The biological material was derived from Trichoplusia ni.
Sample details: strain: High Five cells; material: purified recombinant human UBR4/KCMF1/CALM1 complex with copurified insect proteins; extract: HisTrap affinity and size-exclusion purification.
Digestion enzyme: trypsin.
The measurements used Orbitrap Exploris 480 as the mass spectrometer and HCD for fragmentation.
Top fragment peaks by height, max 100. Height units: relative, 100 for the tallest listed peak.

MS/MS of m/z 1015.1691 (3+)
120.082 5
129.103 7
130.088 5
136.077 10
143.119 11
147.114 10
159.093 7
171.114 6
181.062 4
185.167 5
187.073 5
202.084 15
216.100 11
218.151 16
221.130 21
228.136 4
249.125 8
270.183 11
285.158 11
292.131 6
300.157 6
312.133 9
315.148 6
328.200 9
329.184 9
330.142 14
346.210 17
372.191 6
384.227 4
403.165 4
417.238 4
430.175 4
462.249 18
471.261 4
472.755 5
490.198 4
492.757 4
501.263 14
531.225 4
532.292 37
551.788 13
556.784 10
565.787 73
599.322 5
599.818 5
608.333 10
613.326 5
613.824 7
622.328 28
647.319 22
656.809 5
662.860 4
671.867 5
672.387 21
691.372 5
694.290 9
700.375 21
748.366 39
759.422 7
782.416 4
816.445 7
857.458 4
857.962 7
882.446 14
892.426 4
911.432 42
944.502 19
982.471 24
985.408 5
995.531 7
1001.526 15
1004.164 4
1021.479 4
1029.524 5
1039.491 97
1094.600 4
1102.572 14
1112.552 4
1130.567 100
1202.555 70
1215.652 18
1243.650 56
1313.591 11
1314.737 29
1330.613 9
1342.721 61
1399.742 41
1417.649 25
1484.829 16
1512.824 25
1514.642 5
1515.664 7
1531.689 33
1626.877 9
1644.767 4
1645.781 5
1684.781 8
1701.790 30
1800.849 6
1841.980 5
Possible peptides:
1. TFGRPISGQGEIVGINSQYGAYTDWQAK 0.99
Mods: none | Theoretical neutral mass: 3042.4835 Da | Bonds covered: 24 of 27 | Neutral mass: 3042.485 Da | Residues whose order the peaks leave open: T1-F2, G3-R4, P5-I6
Matched peaks: 120.08 Imm-F; 129.10 y1-H2O; 130.09 y1-NH3; 136.08 Imm-Y; 143.12 GI-CO internal; 147.11 y1; 159.09 Imm-W; 171.11 GI internal; 187.07 GE internal; 202.08 NS internal; 216.10 SQ internal; 218.15 y2; 221.13 a2; 228.14 IN internal; 249.13 b2; 270.18 IVG internal; 285.16 GIN internal; 292.13 QY internal; 300.16 GEI internal; 312.13 NSQ-H2O internal; 315.15 WQ internal; 328.20 y3-H2O; 329.18 y3-NH3; 330.14 NSQ internal; 346.21 y3; 372.19 GINS internal; 384.23 VGIN internal; 403.17 TDW internal; 430.18 DWQ internal; 462.25 b4; 472.76 b9++; 492.76 b10-NH3++; 501.26 b10++; 531.23 TDWQ internal; 532.29 y4; 556.78 b11-H2O++; 565.79 b11++; 613.33 b12-H2O++; 613.82 b12-H2O++ isotope; 622.33 b12++; 647.32 y5; 656.81 y11-H2O++; 662.86 b13-H2O++; 671.87 b13++; 672.39 b6; 691.37 b14-H2O++; 700.38 b14++; 748.37 y6; 759.42 b7; 816.45 b8; 857.46 b17++; 857.96 b17++ isotope; 892.43 y16-NH3++; 911.43 y7; 944.50 b9; 982.47 y8; 1001.53 b10; 1021.48 y9-H2O; 1039.49 y9; 1102.57 a11; 1112.55 b11-H2O; 1130.57 b11; 1202.56 y10; 1215.65 a12; 1243.65 b12; 1313.59 y11-NH3; 1330.61 y11; 1342.72 b13; 1399.74 b14; 1417.65 y12; 1484.83 a15; 1512.82 b15; 1531.69 y13; 1626.88 b16; 1644.77 y14; 1645.78 y14 isotope; 1684.78 y15-NH3; 1701.79 y15